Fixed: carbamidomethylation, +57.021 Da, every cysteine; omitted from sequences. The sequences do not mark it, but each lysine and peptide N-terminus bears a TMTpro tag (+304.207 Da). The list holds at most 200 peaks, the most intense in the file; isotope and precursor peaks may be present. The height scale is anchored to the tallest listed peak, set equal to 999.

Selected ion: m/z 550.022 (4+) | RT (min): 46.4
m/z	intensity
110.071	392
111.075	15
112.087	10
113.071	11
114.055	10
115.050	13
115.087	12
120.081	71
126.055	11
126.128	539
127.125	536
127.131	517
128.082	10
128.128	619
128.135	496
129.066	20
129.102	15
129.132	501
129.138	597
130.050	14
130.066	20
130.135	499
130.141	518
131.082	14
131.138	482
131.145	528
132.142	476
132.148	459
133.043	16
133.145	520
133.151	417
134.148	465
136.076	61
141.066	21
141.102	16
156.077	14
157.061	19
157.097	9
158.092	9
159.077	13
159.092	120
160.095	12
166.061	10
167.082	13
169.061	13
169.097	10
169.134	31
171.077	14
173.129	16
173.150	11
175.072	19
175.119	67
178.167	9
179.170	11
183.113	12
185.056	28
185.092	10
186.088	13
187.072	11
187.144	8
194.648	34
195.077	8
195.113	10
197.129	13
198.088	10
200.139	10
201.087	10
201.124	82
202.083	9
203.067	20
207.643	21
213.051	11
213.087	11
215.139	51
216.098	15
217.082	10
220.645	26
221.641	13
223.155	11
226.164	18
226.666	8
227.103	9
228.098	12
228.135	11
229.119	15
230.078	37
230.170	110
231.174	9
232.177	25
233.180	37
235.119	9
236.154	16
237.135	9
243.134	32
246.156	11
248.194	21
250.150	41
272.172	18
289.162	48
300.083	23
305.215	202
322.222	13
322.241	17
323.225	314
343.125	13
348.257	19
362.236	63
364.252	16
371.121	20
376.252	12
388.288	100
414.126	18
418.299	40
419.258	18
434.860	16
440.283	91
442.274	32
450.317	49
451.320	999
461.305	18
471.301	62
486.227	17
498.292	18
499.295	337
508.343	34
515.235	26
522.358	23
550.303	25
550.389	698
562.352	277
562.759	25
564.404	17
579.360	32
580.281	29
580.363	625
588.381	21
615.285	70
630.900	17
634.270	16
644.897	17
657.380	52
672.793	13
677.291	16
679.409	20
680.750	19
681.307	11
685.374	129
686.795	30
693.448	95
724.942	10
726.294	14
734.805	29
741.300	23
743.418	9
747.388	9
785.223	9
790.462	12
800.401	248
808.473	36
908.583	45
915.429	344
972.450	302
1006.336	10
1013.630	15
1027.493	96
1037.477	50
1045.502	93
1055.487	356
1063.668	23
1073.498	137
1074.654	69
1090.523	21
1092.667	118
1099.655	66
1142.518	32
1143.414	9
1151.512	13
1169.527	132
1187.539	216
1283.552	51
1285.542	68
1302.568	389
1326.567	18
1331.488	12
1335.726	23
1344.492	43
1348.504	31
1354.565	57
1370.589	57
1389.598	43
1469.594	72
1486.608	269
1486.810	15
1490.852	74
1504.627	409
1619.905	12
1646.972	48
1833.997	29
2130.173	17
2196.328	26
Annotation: 451.320 (y1), 580.363 (y2), 128.128 (reporter), 129.138 (reporter), 126.128 (reporter), 127.125 (reporter), 131.145 (reporter), 133.145 (reporter), 130.141 (reporter), 127.131 (reporter), 129.132 (reporter), 130.135 (reporter), 128.135 (reporter), 131.138 (reporter), 132.142 (reporter), 134.148 (reporter), 132.148 (reporter), 133.151 (reporter), 1504.627 (b11), 110.071 (immonium H), 1302.568 (b9), 1055.487 (b7-18), 915.429 (b5), 499.295 (b2), 972.450 (b6), 562.352 (y2-18), 1486.608 (b11-18), 800.401 (b4), 1187.539 (b8), 305.215 (intact tag), 1073.498 (b7), 1169.527 (b8-18), 685.374 (b3), 159.092 (immonium W), 693.448 (y3), 1045.502 (a7), 201.124 (internal DL-28), 1285.542 (b9-17), 362.236 (b1), 471.301 (a2), 657.380 (a3), 215.139 (internal LE-28), 1389.598 (b10), 250.150 (b2^2+), 230.078 (internal ND), 808.473 (y4), 243.134 (internal LE), 686.795 (b10-17^2+), 185.056 (internal DS-18), 141.066 (internal GT-18), 203.067 (internal DS), 175.072 (internal DS-28), 226.164 (y1^2+), 111.075 (immonium H M+1), 216.098 (internal TN), 229.119 (internal DL), 131.082 (internal GT-28), 159.077 (internal GT), 160.095 (immonium W M+1), 790.462 (y4-18), 198.088 (internal TN-18), 202.083 (internal ND-28), 226.666 (y1^2+ M+1)
What it could be:
1) GHWDDGTNDSDLEK (confidence 0.99)
Mods: only the fixed ones; Molecular formula: C81[13C]14H143N21[15N]4O34; Share of listed intensity explained: 77%; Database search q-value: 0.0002; Observed mass: 2196.059 Da; Residues the ladder does not order: none

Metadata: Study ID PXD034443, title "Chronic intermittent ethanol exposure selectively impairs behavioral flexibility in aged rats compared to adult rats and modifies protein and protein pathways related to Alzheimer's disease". Source organism: Rattus norvegicus. Recorded for this sample: material: hippocampus; time: young adult (8 weeks old at start); tmt mix: ethanol gavage and water gavage rats; fraction: 11. Proteins were subjected to digestion with trypsin. Mass spectrometer: Q Exactive HF.